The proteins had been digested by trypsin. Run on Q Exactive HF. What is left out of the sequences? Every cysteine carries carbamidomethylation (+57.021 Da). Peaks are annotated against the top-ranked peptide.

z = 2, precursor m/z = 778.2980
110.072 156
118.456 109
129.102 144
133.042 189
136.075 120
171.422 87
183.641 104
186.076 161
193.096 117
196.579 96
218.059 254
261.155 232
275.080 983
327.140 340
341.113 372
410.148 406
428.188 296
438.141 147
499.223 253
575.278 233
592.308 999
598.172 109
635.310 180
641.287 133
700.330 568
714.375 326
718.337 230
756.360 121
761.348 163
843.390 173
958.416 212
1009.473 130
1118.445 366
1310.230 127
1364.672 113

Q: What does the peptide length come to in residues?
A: It has 15 residues.

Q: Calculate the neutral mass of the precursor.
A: Subtract 1.00728 from the m/z and multiply the result by 2: 1554.581 Da.

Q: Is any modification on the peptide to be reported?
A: Negative.

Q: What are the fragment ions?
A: {"Imm-H": 110.072, "a1+": 133.042, "Imm-Y": 136.075, "b2+": 218.059, "b3+": 275.080, "y3+": 327.140, "a4+": 410.148, "y4+": 428.188, "b4+": 438.141, "y5+": 499.223, "b5+": 598.172, "y8+": 756.360, "y9+": 843.390, "y10+": 958.416, "y11+": 1118.445}

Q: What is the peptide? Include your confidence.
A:
1. CGGYCDSSAVATHGN (confidence 99%)

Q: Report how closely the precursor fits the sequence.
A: The error is -0.8 ppm relative to the theoretical m/z of 778.2986.

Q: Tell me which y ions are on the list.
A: y3, y4, y5, y8, y9, y10 and y11.

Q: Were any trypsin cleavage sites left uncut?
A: No.